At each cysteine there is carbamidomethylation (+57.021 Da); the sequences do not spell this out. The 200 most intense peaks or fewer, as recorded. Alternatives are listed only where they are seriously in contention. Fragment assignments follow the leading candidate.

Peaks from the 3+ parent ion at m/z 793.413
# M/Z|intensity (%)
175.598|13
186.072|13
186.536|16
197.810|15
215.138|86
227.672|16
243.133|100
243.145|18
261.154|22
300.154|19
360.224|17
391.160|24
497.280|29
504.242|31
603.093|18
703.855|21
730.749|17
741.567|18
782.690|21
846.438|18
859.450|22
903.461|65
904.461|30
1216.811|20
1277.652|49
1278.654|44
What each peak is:
261.154  y2
360.224  y3
497.280  y4
846.438  y7
903.461  y8
1277.652  y12
703.855  y13^2
243.133  b2
859.450  b8
243.145  y2-H2O
215.138  a2
300.154  int. EIG
391.160  int. GGFE
904.461  y8 M+1
1278.654  y12 M+1
Potential peptides: {"IEIGGFEILEGAFVGSYVHVNK": "90%"}
PTMs: none
Elemental formula: C111H168N26O32
Intensity explained: 74%
Bonds covered: 9 of 21
Residues the ladder does not order: I1-E2, I3-I8, G11-V14, S16-V18, N21-K22

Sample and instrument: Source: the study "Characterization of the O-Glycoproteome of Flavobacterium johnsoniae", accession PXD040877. Sample: Flavobacterium johnsoniae UW101. Cells fractionated into membrane, soluble and culture fluid; SDS-PAGE, 12 gel bands excised, in-gel trypsin digestion; label-free LC-MS/MS on Orbitrap Fusion Lumos. Sample details: strain: UW101; material: soluble fraction; extract: SDS-PAGE gel bands, trypsin digest. The enzyme used for digestion was trypsin. MS used: Orbitrap Fusion Lumos.